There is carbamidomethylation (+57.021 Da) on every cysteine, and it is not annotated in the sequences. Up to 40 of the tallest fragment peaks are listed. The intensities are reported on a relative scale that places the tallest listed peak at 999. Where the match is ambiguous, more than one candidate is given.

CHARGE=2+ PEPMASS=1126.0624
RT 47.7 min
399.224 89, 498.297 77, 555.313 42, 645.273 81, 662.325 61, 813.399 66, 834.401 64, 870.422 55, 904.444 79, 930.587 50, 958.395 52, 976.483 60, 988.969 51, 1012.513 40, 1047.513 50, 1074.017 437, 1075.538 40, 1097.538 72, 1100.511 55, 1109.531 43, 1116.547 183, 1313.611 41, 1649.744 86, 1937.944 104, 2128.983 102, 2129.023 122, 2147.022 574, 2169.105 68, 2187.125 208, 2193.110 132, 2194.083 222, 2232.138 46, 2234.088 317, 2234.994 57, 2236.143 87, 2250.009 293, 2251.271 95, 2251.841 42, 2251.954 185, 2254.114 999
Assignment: LAEDTDNNSM(ox)TILNSLLKDK, 60%; else anything else, 40%
Neutral mass: 2250.110 Da
Ion assignments: [(645.273, "b6"), (1937.944, "y17")]

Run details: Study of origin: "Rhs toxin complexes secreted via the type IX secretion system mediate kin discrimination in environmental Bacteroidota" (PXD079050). Origin (species): Chryseobacterium nematophagum. Experimental condition: material: culture supernatant (secreted proteins); time: overnight culture; extract: TCA precipitation. Proteins were cut into peptides with trypsin. Acquisition instrument: timsTOF HT.